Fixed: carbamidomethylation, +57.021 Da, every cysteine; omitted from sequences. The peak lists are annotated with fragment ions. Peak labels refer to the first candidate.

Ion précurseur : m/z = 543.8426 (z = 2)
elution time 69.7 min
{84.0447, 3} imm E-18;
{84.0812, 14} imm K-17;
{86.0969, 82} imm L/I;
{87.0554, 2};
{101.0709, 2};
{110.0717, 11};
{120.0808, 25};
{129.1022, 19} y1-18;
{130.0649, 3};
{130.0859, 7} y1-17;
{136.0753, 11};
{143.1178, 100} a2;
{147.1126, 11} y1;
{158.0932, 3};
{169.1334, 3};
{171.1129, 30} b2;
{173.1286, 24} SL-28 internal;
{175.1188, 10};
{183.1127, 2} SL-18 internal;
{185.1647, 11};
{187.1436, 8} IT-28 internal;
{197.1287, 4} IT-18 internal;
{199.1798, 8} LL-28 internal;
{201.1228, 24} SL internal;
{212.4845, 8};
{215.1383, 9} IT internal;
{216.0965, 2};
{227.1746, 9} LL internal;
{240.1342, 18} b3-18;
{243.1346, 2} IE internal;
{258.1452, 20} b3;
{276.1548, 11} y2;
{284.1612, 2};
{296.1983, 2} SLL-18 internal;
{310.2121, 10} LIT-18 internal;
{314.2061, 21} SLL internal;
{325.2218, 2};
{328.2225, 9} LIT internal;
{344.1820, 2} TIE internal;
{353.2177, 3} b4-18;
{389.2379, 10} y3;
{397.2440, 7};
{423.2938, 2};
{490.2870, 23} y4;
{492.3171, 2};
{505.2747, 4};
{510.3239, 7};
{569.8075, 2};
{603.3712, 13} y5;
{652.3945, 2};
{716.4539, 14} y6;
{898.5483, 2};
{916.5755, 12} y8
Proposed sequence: AVSLLITIEK (very strong, 99%)
PTMs: none; Calculated monoisotopic mass: 1085.6696 Da; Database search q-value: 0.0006; From protein: Threonine dehydratase (SAMN04488557_4153, A0A1I7NWT1); Protein positions: 272-281; Order not shown by the fragments: A1-V2

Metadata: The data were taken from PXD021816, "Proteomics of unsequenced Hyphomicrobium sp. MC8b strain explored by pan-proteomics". The sample was sourced from Hyphomicrobium sp. MC8b. Recorded for this sample: strain: MC8b; material: cells; medium: mineral minimal medium; time: exponential phase; genome: PRJEB40967. Peptides were generated by digestion with trypsin. Instrument of acquisition: Q Exactive HF.